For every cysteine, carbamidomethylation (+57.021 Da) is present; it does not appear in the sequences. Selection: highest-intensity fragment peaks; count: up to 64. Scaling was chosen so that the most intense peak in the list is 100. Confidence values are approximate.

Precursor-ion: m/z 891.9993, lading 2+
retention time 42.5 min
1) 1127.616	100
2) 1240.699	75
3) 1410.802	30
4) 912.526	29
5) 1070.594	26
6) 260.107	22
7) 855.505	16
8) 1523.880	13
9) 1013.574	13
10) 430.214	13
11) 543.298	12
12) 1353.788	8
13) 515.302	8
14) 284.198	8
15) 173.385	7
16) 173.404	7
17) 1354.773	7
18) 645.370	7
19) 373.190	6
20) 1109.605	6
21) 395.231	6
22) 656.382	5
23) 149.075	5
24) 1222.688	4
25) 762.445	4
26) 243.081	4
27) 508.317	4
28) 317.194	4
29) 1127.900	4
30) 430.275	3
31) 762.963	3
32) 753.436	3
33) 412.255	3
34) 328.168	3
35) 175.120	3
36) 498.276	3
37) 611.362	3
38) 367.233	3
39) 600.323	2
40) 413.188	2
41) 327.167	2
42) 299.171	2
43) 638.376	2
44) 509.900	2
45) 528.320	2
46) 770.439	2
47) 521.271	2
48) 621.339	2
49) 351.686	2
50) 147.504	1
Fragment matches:
y1 +R 175.120
y3 +AA 317.194
y4 +L 430.275
y7 +GSA 645.370
y9 +PL 855.505
y10 +G 912.526
y11 +T 1013.574
y12 +G 1070.594
y13 +G 1127.616
y14 +L 1240.699
y15 +I 1353.788
y16 +G 1410.802
y17 +I 1523.880
y17 2+ 762.445
b2 +MQ 260.107
b3 +I 373.190
b4 +G 430.214
b5 +I 543.298
b6 +L 656.382
y11-H2O 2+ 498.276
y13-H2O 1109.605
y14-H2O 1222.688
y17-H2O 2+ 753.436
b2-NH3 243.081
b4-NH3 413.188
b6-H2O 638.376
a5 515.302
internal IGI 284.198
internal QIG 299.171
internal QIGI 412.255
Proposed peptide: MQIGILGGTGPLGSALAAR (confidence 0.99)
Modifications: none; Molecular formula: C77H135N23O23S; Calculated monoisotopic mass: 1781.9822 Da; Error: +1.0 ppm; Intensity explained: 87%; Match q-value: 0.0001; Protein match: NADP oxidoreductase coenzyme F420-dependent (FEAC_02600, A0A0D8FX97); Species: Ferrimicrobium acidiphilum; Precursor neutral mass: 1781.984 Da

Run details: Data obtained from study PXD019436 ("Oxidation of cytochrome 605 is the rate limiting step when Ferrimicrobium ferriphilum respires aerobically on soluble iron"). The sample analysed here came from Ferrimicrobium acidiphilum DSM 19497. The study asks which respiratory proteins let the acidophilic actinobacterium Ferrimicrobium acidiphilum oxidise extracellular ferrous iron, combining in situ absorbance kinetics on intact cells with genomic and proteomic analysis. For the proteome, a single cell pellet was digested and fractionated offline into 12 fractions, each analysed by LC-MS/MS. Conditions of this sample: run type: fraction series; strain: DSM 19497; material: cells; fraction: basic reverse phase fraction 04. The proteins had been digested by trypsin. Spectra from Orbitrap Fusion, fragmentation method HCD.